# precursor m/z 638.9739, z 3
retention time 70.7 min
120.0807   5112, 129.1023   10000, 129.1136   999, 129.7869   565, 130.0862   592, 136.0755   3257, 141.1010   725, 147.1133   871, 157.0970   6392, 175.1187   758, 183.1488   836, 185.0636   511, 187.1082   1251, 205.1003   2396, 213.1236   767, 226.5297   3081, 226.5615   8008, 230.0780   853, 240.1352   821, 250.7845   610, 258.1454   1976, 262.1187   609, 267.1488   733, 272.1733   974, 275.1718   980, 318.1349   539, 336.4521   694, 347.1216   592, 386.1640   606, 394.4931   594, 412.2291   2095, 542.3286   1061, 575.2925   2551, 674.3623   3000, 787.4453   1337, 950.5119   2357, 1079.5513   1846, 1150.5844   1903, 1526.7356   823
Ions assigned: imm(F) at 120.0807; a2 at 129.1023; y1-NH3 at 130.0862; imm(Y) at 136.0755; y1 at 147.1133; b2 at 157.0970; int(DGG) at 230.0780; b3-H2O at 240.1352; b3 at 258.1454; int(GGF) at 262.1187; y2 at 275.1718; y3 at 412.2291; y4 at 575.2925; y5 at 674.3623; y6 at 787.4453; y7 at 950.5119; y8 at 1079.5513; y9 at 1150.5844; y13 at 1526.7356
What it could be: {"GVTMDGGFAEYIVYHQK": "confident"}
Modifications: none; Calculated mass: 1913.8982 Da; Mass error: +0.9 ppm; Explained intensity: 64%; Cleavages seen: 12 of 16; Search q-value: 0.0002; Protein: GroES-like protein (FOMPIDRAFT_1025045, S8DWD0); Position in protein: 114-130; Observed mass: 1913.900 Da

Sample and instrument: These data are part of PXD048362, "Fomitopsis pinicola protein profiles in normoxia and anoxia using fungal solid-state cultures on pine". Biological source: Fomitopsis pinicola. Digestion: trypsin. The experiment used Orbitrap Exploris 480 as its mass spectrometer.